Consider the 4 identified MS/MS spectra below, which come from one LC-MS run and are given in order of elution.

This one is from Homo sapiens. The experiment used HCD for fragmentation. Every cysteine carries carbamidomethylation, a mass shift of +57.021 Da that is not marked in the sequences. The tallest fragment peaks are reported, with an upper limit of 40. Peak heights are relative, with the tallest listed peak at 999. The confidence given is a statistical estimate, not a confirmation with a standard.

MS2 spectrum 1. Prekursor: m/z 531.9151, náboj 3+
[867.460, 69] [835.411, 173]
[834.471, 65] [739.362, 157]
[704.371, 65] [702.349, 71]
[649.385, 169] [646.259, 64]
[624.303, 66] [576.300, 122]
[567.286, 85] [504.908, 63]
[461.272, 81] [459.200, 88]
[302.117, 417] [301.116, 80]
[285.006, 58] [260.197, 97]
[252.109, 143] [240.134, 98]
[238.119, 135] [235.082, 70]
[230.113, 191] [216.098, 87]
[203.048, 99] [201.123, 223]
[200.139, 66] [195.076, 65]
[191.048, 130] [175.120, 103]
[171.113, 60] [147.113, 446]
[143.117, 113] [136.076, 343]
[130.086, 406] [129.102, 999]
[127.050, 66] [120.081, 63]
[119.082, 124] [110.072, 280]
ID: [Carbamyl]-M[Oxidation]GVNHEKYDNSLK
P(correct): 99%
Not ruled out: none
Mods: carbamylation on the N-terminus and oxidation on M1 | Bond coverage: 9 of 12 | Protein: Glyceraldehyde-3-phosphate dehydrogenase (GAPDH, P04406) | Organism: Homo sapiens | Measured neutral mass: 1592.723 Da
Peak labels:
[867.460, 69][y7] [835.411, 173][?]
[834.471, 65][?] [739.362, 157][y6]
[704.371, 65][?] [702.349, 71][y12^2]
[649.385, 169][?] [646.259, 64][?]
[624.303, 66][y10^2] [576.300, 122][y5]
[567.286, 85][y9^2] [504.908, 63][?]
[461.272, 81][y4] [459.200, 88][?]
[302.117, 417][?] [301.116, 80][?]
[285.006, 58][?] [260.197, 97][y2]
[252.109, 143][?] [240.134, 98][?]
[238.119, 135][?] [235.082, 70][?]
[230.113, 191][?] [216.098, 87][?]
[203.048, 99][?] [201.123, 223][?]
[200.139, 66][?] [195.076, 65][?]
[191.048, 130][b1] [175.120, 103][?]
[171.113, 60][?] [147.113, 446][y1]
[143.117, 113][?] [136.076, 343][Imm-Y]
[130.086, 406][y1-NH3] [129.102, 999][y1-H2O]
[127.050, 66][?] [120.081, 63][?]
[119.082, 124][?] [110.072, 280][Imm-H]

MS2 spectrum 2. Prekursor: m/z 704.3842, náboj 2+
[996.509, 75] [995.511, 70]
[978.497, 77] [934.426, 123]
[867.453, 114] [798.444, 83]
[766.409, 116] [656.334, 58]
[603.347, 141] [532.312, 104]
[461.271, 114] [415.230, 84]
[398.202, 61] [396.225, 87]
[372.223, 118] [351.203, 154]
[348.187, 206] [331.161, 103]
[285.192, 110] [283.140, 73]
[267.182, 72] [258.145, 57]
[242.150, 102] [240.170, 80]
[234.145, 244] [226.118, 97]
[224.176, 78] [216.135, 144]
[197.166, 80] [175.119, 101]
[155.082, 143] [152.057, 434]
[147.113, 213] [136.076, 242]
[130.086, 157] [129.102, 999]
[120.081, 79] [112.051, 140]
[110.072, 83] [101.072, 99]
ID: [Carbamyl]-KLQQTYAALNSK
P(correct): 99%
Not ruled out: none
Mods: carbamylation on the N-terminus | Bond coverage: 10 of 11 | Protein: Ras GTPase-activating-like protein IQGAP1 (IQGAP1, P46940) | Organism: Homo sapiens | Measured neutral mass: 1406.754 Da
Peak labels:
[996.509, 75][y9 M+1] [995.511, 70][y9]
[978.497, 77][y9-NH3] [934.426, 123][?]
[867.453, 114][y8] [798.444, 83][?]
[766.409, 116][y7] [656.334, 58][?]
[603.347, 141][y6] [532.312, 104][y5]
[461.271, 114][y4] [415.230, 84][?]
[398.202, 61][?] [396.225, 87][b3-NH3]
[372.223, 118][?] [351.203, 154][?]
[348.187, 206][y3] [331.161, 103][y3-NH3]
[285.192, 110][b2] [283.140, 73][?]
[267.182, 72][b2-H2O] [258.145, 57][?]
[242.150, 102][int LQ] [240.170, 80][?]
[234.145, 244][y2] [226.118, 97][?]
[224.176, 78][?] [216.135, 144][y2-H2O]
[197.166, 80][?] [175.119, 101][?]
[155.082, 143][?] [152.057, 434][?]
[147.113, 213][y1] [136.076, 242][Imm-Y]
[130.086, 157][y1-NH3] [129.102, 999][y1-H2O]
[120.081, 79][?] [112.051, 140][?]
[110.072, 83][?] [101.072, 99][Imm-Q]

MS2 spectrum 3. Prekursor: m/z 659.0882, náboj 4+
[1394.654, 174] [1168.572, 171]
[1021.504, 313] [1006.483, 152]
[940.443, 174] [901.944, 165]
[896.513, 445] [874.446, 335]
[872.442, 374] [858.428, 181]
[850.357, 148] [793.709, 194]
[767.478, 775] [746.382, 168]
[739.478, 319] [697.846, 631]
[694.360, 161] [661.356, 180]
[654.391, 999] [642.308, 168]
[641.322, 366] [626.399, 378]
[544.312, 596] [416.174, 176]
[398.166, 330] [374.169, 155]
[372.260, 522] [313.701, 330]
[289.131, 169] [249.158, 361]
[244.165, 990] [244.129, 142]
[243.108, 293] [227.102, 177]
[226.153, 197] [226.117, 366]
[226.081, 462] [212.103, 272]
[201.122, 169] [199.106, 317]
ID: VLRDGLLENQTPEFFQDVCKPK
P(correct): 90%
Not ruled out: none
Mods: only the fixed ones | Bond coverage: 10 of 21 | Protein: Fatty acid synthase (FASN, P49327) | Organism: Homo sapiens | Measured neutral mass: 2632.324 Da
Peak labels:
[1394.654, 174][y11] [1168.572, 171][y9]
[1021.504, 313][y8] [1006.483, 152][?]
[940.443, 174][?] [901.944, 165][?]
[896.513, 445][b8] [874.446, 335][y7]
[872.442, 374][?] [858.428, 181][?]
[850.357, 148][?] [793.709, 194][?]
[767.478, 775][b7] [746.382, 168][y6]
[739.478, 319][a7] [697.846, 631][y11^2]
[694.360, 161][?] [661.356, 180][?]
[654.391, 999][b6] [642.308, 168][?]
[641.322, 366][?] [626.399, 378][a6]
[544.312, 596][?] [416.174, 176][?]
[398.166, 330][?] [374.169, 155][int PEF]
[372.260, 522][y3] [313.701, 330][?]
[289.131, 169][int CK] [249.158, 361][?]
[244.165, 990][y2] [244.129, 142][?]
[243.108, 293][int NQ] [227.102, 177][int PE]
[226.153, 197][y2-H2O] [226.117, 366][?]
[226.081, 462][?] [212.103, 272][?]
[201.122, 169][?] [199.106, 317][int TP]

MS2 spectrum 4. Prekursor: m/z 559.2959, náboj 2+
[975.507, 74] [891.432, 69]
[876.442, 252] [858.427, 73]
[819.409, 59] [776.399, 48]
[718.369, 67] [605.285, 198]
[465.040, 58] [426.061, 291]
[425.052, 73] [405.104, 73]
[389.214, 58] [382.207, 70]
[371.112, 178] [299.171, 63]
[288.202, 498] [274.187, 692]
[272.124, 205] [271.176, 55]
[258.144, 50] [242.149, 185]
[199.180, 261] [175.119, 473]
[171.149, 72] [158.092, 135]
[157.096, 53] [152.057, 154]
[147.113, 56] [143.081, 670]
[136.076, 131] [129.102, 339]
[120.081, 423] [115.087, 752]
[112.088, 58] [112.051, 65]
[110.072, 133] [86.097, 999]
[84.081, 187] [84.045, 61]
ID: [Carbamyl]-VVGTITDDVR
P(correct): 99%
Not ruled out: none
Mods: carbamylation on the N-terminus | Bond coverage: 8 of 9 | Protein: Large ribosomal subunit protein eL18 (RPL18, Q07020) | Organism: Homo sapiens | Measured neutral mass: 1116.577 Da
Peak labels:
[975.507, 74][y9] [891.432, 69][?]
[876.442, 252][y8] [858.427, 73][y8-H2O]
[819.409, 59][?] [776.399, 48][?]
[718.369, 67][y6] [605.285, 198][y5]
[465.040, 58][?] [426.061, 291][?]
[425.052, 73][?] [405.104, 73][?]
[389.214, 58][y3] [382.207, 70][b4-H2O]
[371.112, 178][?] [299.171, 63][b3]
[288.202, 498][?] [274.187, 692][y2]
[272.124, 205][?] [271.176, 55][a3]
[258.144, 50][int VGT] [242.149, 185][b2]
[199.180, 261][?] [175.119, 473][y1]
[171.149, 72][?] [158.092, 135][y1-NH3]
[157.096, 53][int VG] [152.057, 154][?]
[147.113, 56][?] [143.081, 670][b1]
[136.076, 131][?] [129.102, 339][int VG-CO]
[120.081, 423][?] [115.087, 752][a1]
[112.088, 58][Imm-R-NH3] [112.051, 65][?]
[110.072, 133][?] [86.097, 999][Imm-L/I]
[84.081, 187][?] [84.045, 61][?]